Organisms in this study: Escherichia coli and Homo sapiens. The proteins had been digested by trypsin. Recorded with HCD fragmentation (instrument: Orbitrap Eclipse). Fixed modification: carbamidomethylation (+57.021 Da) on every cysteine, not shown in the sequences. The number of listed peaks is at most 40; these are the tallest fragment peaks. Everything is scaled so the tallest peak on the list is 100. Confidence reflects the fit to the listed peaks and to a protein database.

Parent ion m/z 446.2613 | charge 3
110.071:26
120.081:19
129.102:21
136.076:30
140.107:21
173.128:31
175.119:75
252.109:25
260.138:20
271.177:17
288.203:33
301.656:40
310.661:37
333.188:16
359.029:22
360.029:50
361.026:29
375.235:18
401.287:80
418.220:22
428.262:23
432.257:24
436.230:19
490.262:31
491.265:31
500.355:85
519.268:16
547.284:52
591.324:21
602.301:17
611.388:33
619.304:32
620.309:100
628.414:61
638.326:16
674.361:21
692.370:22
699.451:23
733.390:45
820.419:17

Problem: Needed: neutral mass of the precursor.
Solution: It is 1335.762 Da, since (m/z − 1.00728) × 3 gives that value.

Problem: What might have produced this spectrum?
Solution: HNK(+56.03)TTAQVLIR
P(correct): 90%

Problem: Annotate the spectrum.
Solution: 620.309 [b5-H2O+]; 500.355 [y4+]; 401.287 [y3+]; 175.119 [y1+]; 628.414 [y5+]; 310.661 [b5-H2O++]; 611.388 [y5-NH3+]; 288.203 [y2+]; 110.071 [H immonium]; 252.109 [b2+]; 699.451 [y6+]; 418.220 [b3-H2O+]; 260.138 [b4-H2O++]; 436.230 [b3+]; 271.177 [y2-NH3+]; 519.268 [b4-H2O+]; 638.326 [b5+]

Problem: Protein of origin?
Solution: Aldo-keto reductase family 1 member B1 (AKR1B1, P15121, Homo sapiens), residues 241 to 251.

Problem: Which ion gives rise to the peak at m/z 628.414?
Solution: m/z 628.414 is due to y5+, that is, the last 5 residues (QVLIR), charge 1+.